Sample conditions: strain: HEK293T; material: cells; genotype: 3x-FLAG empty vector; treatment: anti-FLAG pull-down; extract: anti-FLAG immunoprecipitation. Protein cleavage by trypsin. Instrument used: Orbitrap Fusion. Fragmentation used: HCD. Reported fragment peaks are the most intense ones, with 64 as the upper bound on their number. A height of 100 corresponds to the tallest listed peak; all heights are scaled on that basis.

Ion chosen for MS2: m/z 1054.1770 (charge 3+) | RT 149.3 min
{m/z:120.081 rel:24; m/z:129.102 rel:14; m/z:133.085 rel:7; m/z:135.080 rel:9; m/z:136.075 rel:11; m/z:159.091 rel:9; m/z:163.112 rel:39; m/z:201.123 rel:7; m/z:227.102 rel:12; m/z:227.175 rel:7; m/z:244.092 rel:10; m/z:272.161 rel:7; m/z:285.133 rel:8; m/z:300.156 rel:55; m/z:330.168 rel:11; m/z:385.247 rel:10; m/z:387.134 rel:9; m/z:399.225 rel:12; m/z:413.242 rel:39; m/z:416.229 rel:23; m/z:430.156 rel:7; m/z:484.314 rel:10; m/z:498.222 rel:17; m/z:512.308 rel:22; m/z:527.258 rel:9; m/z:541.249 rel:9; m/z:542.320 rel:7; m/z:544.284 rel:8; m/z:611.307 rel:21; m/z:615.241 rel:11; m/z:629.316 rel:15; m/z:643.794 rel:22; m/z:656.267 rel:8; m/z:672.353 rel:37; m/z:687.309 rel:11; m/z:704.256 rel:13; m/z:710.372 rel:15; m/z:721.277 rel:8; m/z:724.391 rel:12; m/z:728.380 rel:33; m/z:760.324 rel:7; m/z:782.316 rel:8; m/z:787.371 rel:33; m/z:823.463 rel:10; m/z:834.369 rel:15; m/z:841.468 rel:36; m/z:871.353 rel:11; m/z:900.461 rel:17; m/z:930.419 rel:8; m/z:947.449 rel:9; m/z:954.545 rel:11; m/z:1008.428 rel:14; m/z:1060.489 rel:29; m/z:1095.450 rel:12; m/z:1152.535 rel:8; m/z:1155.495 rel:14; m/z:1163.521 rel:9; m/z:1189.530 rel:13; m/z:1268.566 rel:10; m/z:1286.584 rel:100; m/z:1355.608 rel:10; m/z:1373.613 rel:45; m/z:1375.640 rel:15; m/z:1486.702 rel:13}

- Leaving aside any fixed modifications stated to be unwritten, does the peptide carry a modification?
  Yes. Mods: carbamidomethylation on C21.

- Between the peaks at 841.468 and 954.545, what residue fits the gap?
  Spacing 113.077 -> leucine or isoleucine (L/I), residue mass 113.084.

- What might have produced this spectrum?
  1. ADIIVSELLGSFADNELSPEC[Carbamidomethyl]LDGAQHFL: 0.99

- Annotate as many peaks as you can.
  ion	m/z
imm(F)	120.08
int(LS)	201.12
int(PE)	227.10
int(II)	227.18
int(NE)	244.09
a3	272.16
int(HF)	285.13
b3	300.16
int(SEL)	330.17
a4	385.25
int(PEC[Carbamidomethyl])	387.13
b4	413.24
y3	416.23
int(ADNE)	430.16
a5	484.31
b5	512.31
y4-NH3	527.26
y4	544.28
int(PEC[Carbamidomethyl]LD)	615.24
y11(2+)	643.79
y6	672.35
y12(2+)	687.31
b7-H2O	710.37
b7	728.38
y7	787.37
b8-H2O	823.46
b8	841.47
y8	900.46
b9	954.55
y9	1060.49
y10	1189.53
y11-H2O	1268.57
y11	1286.58
y12-H2O	1355.61
y12	1373.61
y13	1486.70

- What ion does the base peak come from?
  It is y11 at m/z 1286.584: the last 11 residues (PECLDGAQHFL), charge 1+.

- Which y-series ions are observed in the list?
  y3, y4, y6, y7, y8, y9, y10, y11, y12 and y13.